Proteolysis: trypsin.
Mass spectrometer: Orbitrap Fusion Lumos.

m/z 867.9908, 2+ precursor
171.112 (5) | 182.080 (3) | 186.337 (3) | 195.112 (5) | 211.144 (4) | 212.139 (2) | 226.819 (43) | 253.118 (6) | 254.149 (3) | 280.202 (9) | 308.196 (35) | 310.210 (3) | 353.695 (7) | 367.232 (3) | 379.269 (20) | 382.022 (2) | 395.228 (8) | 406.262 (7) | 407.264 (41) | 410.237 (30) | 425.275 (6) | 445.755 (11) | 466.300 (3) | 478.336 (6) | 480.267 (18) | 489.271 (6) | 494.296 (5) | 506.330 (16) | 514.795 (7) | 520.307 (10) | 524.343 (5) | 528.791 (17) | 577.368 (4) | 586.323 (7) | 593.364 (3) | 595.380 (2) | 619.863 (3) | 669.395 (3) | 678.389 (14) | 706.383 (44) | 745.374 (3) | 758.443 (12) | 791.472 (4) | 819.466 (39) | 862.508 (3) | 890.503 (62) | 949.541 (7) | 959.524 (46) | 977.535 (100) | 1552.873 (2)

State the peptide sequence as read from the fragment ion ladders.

The precursor sits at m/z 867.9908 with charge 2+, so the neutral mass is 1733.967 Da.

y series, reading in from the C-terminus, initial value water plus a proton (19.018):
y1 182.080: +163.062 = Y
y2 253.118: +71.038 = A
y(n) 758.443: +505.325 = an unresolved gap
Final y -> MH+: 976.53 = an unresolved gap

The b ladder begins at 1.007 (a proton) and is read from the N-terminus:
b1 406.262: +405.255 = T with the terminal +304.21
b2 520.307: +114.045 = N
b3 706.383: +186.076 = W
b4 819.466: +113.083 = L/I
b5 890.503: +71.037 = A
b6 977.535: +87.032 = S

Reading, N- to C-terminus: [TMTpro]-TNWLAS[505.325 Da]AY (unresolved stretches are given as masses). Read L as L or I.

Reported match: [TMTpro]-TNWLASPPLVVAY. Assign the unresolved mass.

Gap 505.325 -> PPLVV (505.326)
The peptide's calculated mass is 1733.968 Da.

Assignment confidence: 99%
Assignments:
| m/z | ion |
|---|---|
| 977.535 | b6 |
| 890.503 | b5 |
| 959.524 | b6-H2O |
| 706.383 | b3 |
| 407.264 | int. PPLV |
| 819.466 | b4 |
| 308.196 | int. PPL |
| 506.330 | int. PPLVV |
| 678.389 | a3 |
| 758.443 | y7 |
| 520.307 | b2 |
| 395.228 | int. SPPL |
| 949.541 | a6 |
| 406.262 | b1 |
| 253.118 | y2 |
| 171.112 | int. VA |
| 195.112 | int. PP |
| 577.368 | int. PPLVVA |
| 791.472 | a4 |
| 211.144 | int. PL |
| 862.508 | a5 |
| 182.080 | y1 |
| 310.210 | int. PLV |